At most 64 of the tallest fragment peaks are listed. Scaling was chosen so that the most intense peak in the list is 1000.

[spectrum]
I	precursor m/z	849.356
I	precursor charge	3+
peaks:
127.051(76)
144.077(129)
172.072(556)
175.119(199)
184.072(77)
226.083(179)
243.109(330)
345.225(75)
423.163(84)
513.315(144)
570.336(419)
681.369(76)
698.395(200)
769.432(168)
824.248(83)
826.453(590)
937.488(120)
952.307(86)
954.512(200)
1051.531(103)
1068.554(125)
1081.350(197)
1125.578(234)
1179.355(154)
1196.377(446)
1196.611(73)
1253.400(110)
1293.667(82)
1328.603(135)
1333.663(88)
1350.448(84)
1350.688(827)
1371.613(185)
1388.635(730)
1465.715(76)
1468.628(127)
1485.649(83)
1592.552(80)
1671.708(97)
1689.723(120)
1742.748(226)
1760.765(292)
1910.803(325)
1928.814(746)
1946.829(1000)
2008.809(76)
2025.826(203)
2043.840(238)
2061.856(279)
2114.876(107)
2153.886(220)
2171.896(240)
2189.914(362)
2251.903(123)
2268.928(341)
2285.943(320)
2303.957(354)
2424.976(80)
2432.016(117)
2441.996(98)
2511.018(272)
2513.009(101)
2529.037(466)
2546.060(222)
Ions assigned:
- 175.119: y1
- 345.225: y3
- 513.315: y5
- 570.336: y6
- 698.395: y7
- 769.432: y8
- 826.453: y9
- 954.512: y10
- 1068.554: y11
- 1125.578: y12
- 1196.611: y13
- 1293.667: y14
- 1350.688: y15
- 1465.715: y16
- 1689.723: y18
- 1760.765: y19
- 1946.829: y21
- 2061.856: y22
- 2189.914: y24
- 2303.957: y25
- 2432.016: y27
- 172.072: b2
- 243.109: b3
- 1081.350: b12
- 1196.377: b13
- 1253.400: b14
- 1350.448: b15
- 1592.552: b18
- 681.369: y7-NH3
- 937.488: y10-NH3
- 1051.531: y11-NH3
- 1333.663: y15-NH3
- 1671.708: y18-H2O
- 1742.748: y19-H2O
- 1928.814: y21-H2O
- 2043.840: y22-H2O
- 2114.876: y23-H2O
- 2171.896: y24-H2O
- 2285.943: y25-H2O
- 226.083: b3-NH3
- 1179.355: b13-NH3
- 144.077: a2
- 2546.060: p
Peptide matches:
1. NGANGADGEAGEDGPAGNQGAQGPAGLR with a calcium ion in place of two protons (+37.947 Da); the site is not settled (high)
Neutral mass: 2545.046 Da

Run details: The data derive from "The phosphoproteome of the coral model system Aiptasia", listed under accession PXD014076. Source organism: Exaiptasia diaphana. The protease here was trypsin. Peaks come from MaxQuant's processed lists, in which most multiply charged fragments are given as 1+.